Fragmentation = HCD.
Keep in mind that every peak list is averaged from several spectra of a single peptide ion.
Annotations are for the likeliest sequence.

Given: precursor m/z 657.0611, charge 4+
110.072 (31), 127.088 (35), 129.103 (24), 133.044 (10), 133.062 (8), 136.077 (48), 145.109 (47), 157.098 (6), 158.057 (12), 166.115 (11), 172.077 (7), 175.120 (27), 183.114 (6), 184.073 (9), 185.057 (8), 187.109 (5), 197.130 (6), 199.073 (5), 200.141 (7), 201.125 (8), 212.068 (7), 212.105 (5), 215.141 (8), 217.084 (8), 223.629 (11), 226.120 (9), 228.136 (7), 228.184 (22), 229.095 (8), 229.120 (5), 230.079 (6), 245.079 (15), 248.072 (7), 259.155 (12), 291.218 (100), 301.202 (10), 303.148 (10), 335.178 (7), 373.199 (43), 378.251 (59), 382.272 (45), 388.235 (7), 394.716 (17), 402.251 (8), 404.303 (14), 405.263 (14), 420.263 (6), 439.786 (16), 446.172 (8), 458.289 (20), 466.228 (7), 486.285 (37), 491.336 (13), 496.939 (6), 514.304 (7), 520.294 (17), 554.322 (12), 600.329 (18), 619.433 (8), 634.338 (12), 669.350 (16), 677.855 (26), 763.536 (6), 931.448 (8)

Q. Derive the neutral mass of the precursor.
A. Result 2624.215 Da; calc: (m/z − 1.00728) × 4.

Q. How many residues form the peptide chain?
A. Peptide length = 18 residues.

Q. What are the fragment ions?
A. 291.22 is y1; 378.25 is y2; 491.34 is y3; 763.54 is y4; 382.27 is y4++; 439.79 is y5++; 554.32 is y7++; 634.34 is y8++; 677.86 is y9++; 259.16 is b1; 373.20 is b2; 486.29 is b3; 600.33 is b4; 669.35 is b5-H3PO4; 931.45 is b7-H3PO4; 458.29 is a3; 183.11 is int. LS-H2O; 200.14 is int. NI-CO; 201.13 is int. LS; 217.08 is int. DE-CO; 228.14 is int. NI; 230.08 is int. ND; 245.08 is int. DE; 248.07 is int. SC[+57.0215]; 388.24 is int. DK[+144.1021]; 133.04 is Imm-C(cam); 145.11 is whole tag

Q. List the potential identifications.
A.
- [+144.1021]-NNINS[+79.9663]FDELSC[+57.0215]NDDK[+144.1021]ISK[+144.1021] | 0.99

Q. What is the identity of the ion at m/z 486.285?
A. The peak at m/z 486.285 belongs to b3, i.e. the first 3 residues (NNI), charge 1+.

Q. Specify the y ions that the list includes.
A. y1, y2, y3, y4, y5, y7, y8 and y9.